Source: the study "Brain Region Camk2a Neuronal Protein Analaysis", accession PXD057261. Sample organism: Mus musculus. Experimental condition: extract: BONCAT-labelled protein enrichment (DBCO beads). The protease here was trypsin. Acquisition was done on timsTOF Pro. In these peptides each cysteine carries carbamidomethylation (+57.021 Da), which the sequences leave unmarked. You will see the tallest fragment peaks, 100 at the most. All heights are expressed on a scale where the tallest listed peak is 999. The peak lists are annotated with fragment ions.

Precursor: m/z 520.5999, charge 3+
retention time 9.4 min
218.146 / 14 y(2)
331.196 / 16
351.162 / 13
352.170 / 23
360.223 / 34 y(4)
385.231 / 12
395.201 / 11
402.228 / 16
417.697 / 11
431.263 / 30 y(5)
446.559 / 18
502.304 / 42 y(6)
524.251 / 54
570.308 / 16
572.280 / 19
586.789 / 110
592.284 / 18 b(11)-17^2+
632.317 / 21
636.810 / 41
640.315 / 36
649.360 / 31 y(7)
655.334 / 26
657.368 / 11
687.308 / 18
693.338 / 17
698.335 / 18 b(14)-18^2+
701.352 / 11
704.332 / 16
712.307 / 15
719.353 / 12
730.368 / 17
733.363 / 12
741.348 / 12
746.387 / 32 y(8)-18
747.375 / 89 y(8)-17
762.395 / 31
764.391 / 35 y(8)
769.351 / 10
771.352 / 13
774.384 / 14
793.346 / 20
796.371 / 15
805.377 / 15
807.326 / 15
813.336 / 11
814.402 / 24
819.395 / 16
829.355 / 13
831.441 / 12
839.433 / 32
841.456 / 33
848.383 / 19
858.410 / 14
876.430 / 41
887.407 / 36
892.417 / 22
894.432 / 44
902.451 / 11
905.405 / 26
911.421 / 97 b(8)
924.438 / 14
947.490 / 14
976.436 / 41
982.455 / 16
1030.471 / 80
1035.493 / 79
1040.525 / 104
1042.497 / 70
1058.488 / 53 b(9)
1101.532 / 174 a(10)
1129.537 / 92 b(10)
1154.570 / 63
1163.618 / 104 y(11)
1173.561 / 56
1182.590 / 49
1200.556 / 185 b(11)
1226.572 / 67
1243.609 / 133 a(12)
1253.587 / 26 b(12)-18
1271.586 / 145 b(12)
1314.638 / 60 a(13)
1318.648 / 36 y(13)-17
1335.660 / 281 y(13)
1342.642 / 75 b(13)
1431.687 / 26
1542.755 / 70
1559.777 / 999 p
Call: [Glu->pyro-Glu]-EIGDKDRDFAAAAAK
Probability correct: 0.75